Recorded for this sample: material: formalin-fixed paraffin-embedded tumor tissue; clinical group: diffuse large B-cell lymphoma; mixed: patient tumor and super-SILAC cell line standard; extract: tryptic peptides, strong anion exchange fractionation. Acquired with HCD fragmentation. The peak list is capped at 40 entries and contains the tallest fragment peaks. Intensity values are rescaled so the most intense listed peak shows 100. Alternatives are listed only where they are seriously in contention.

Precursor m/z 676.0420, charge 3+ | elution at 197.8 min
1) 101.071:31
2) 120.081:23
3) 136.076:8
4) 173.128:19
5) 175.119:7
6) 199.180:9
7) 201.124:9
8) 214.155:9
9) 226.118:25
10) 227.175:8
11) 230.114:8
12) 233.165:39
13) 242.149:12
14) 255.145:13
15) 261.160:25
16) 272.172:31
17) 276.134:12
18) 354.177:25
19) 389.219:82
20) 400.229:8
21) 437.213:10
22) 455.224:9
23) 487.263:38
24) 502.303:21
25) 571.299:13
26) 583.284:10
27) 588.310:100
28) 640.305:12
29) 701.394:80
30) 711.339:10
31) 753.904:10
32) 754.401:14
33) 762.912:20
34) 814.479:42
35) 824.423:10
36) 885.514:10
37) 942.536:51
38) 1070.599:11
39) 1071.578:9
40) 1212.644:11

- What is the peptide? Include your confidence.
  LFQLPQQTQGALLTSQPR (almost certain)

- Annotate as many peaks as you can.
  immonium Q: 101.071
immonium F: 120.081
y1: 175.119
int LL-CO: 199.180
int QL-CO: 214.155
int PQ: 226.118
int LL: 227.175
int QT: 230.114
a2: 233.165
int QL: 242.149
y2-NH3: 255.145
b2: 261.160
y2: 272.172
int FQ: 276.134
int PQQ: 354.177
b3: 389.219
y3: 400.229
int PQQT: 455.224
y4: 487.263
b4: 502.303
int PQQTQ: 583.284
y5: 588.310
int PQQTQG: 640.305
y6: 701.394
y14-H2O^2: 753.904
y14-NH3^2: 754.401
y14^2: 762.912
y7: 814.479
y8: 885.514
y9: 942.536
y10: 1070.599
b11: 1212.644

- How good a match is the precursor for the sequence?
  We calculate m/z 676.0409, so the error is +1.7 ppm.

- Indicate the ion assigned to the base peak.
  The peak at m/z 588.310 is the ion y5, which here means the last 5 residues (TSQPR), charge 1+.

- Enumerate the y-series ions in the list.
  y1, y2, y3, y4, y5, y6, y7, y8, y9, y10 and y14.

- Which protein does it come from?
  POU domain, class 2, transcription factor 2 (POU2F2, P09086), residues 144 to 161.